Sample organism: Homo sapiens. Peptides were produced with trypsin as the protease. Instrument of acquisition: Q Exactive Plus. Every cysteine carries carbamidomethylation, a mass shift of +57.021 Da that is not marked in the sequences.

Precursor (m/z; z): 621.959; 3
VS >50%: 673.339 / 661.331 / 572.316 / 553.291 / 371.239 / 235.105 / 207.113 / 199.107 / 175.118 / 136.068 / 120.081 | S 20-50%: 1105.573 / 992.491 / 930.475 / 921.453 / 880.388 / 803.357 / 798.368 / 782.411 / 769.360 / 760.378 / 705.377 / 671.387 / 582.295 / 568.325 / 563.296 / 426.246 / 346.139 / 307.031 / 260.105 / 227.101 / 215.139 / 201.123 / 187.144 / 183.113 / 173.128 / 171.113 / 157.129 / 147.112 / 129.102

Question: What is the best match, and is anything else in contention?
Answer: TPESFVLASEHNT(+79.97)PVR
P(correct): 99%

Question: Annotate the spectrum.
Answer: 120.081 is Imm-F, 171.113 is a2, 175.118 is y1, 199.107 is b2, 371.239 is y3, 553.291 is y10-H3PO4 2+, 705.377 is y6-H3PO4, 803.357 is y6, 921.453 is y8-H3PO4, 992.491 is y9-H3PO4, 1105.573 is y10-H3PO4